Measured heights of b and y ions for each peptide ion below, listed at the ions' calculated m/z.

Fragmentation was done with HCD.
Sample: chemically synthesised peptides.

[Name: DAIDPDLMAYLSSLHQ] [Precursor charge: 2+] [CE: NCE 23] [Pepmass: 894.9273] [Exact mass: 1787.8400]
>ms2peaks
147.08[4] = y1
187.07[28] = b2
284.14[11] = y2
300.16[32] = b3
397.22[3] = y3
415.18[52] = b4
484.25[20] = y4
512.24[4] = b5
571.28[32] = y5
627.26[5] = b6
684.37[26] = y6
687.84[100] = y12 2+
740.35[21] = b7
745.35[33] = y13 2+
801.90[11] = y14 2+
837.41[2] = y15 2+
847.43[30] = y7
871.39[17] = b8
918.47[42] = y8
942.42[13] = b9
1049.51[35] = y9
1105.49[8] = b10
1162.59[7] = y10
1218.57[5] = b11
1277.62[4] = y11
1305.60[3] = b12
1374.67[46] = y12
1489.70[10] = y13
//

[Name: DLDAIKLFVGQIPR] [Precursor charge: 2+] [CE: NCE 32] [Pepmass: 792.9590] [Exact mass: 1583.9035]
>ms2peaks
175.12[3] = y1
229.12[20] = b2
272.17[19] = y2
344.15[63] = b3
385.26[6] = y3
415.18[100] = b4
513.31[4] = y4
528.27[19] = b5
529.33[25] = y9 2+
570.34[34] = y5
585.87[6] = y10 2+
621.39[8] = y11 2+
656.36[3] = b6
657.38[1] = b12 2+
669.40[28] = y6
678.90[10] = y12 2+
735.45[8] = y13 2+
769.45[18] = b7
816.47[70] = y7
916.51[5] = b8
929.56[77] = y8
1015.58[3] = b9
1057.65[64] = y9
1072.60[1] = b10
1170.74[12] = y10
1200.66[1] = b11
1241.77[4] = y11
1313.75[2] = b12
1356.80[4] = y12
//

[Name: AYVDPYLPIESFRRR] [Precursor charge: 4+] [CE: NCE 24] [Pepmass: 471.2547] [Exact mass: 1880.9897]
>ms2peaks
175.12[2] = y1
235.11[18] = b2
334.18[2] = b3
354.21[20] = y8 3+
361.21[1] = y5 2+
391.90[2] = y9 3+
425.74[2] = y6 2+
446.25[1] = y10 3+
449.20[3] = b4
478.61[85] = y11 3+
482.28[3] = y7 2+
516.95[17] = y12 3+
530.80[100] = y8 2+
546.26[5] = b5
549.97[2] = y13 3+
587.35[15] = y9 2+
604.32[1] = y14 3+
668.88[8] = y10 2+
709.32[12] = b6
717.40[22] = y11 2+
774.92[6] = y12 2+
822.40[1] = b7
//

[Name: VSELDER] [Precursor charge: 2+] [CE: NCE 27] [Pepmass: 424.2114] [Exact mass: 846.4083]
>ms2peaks
175.12[7] = y1
187.11[20] = b2
304.16[28] = y2
316.15[3] = b3
374.68[1] = y6 2+
419.19[15] = y3
532.27[29] = y4
661.32[58] = y5
748.35[100] = y6
//

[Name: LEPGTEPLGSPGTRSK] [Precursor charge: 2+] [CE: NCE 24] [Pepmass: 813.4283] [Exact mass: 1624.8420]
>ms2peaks
234.14[1] = y2
243.13[3] = b2
390.25[1] = y3
397.21[1] = b4
498.26[1] = b5
500.28[1] = y10 2+
564.80[1] = y11 2+
615.33[1] = y12 2+
627.30[3] = b6
643.84[1] = y13 2+
645.37[4] = y6
692.36[100] = y14 2+
732.40[1] = y7
740.38[1] = b15 2+
756.89[2] = y15 2+
789.42[2] = y8
837.44[1] = b8
894.46[1] = b9
902.51[1] = y9
981.49[1] = b10
999.56[11] = y10
1128.60[2] = y11
1229.65[1] = y12
1286.67[1] = y13
1383.72[4] = y14
//

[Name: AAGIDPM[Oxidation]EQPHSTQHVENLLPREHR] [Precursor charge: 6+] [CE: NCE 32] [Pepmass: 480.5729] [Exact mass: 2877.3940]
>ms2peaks
143.08[34] = b2
175.12[56] = y1
200.10[24] = b3
312.18[41] = y2
313.19[14] = b4
347.69[7] = y5 2+
404.23[7] = y6 2+
428.21[21] = b5
441.22[4] = y3
460.77[5] = y7 2+
467.26[17] = y11 3+
517.80[30] = y8 2+
572.64[24] = y14 3+
582.32[100] = y9 2+
618.32[20] = y15 3+
631.85[57] = y10 2+
650.67[51] = y16 3+
694.37[5] = y5
700.38[33] = y11 2+
736.37[9] = y18 3+
764.41[12] = y12 2+
785.39[8] = y19 3+
814.93[12] = y13 2+
858.45[37] = y14 2+
926.98[5] = y15 2+
975.51[14] = y16 2+
//

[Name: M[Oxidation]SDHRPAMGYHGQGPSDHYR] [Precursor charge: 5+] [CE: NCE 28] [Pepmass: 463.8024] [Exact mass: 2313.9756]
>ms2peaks
175.12[44] = y1
235.07[18] = b2
238.12[68] = y3 2+
295.64[8] = y4 2+
338.18[86] = y2
350.10[10] = b3
385.18[46] = y10 3+
387.68[35] = y6 2+
416.19[100] = y7 2+
471.70[40] = b8 2+
475.24[80] = y3
500.21[61] = b9 2+
502.22[13] = y13 3+
508.73[76] = y9 2+
514.55[33] = b14 3+
558.25[55] = y15 3+
577.26[34] = y10 2+
581.74[38] = b10 2+
590.27[39] = y4
614.25[44] = b17 3+
677.30[48] = y5
774.35[19] = y6
831.37[66] = y7
//

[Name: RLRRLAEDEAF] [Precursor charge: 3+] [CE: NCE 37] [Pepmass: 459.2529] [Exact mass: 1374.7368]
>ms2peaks
166.09[88] = y1
213.65[1] = b3 2+
237.12[9] = y2
270.19[1] = b2
291.70[3] = b4 2+
348.24[1] = b5 2+
383.76[3] = b6 2+
448.28[22] = b7 2+
505.80[100] = b8 2+
570.32[25] = b9 2+
605.84[5] = b10 2+
//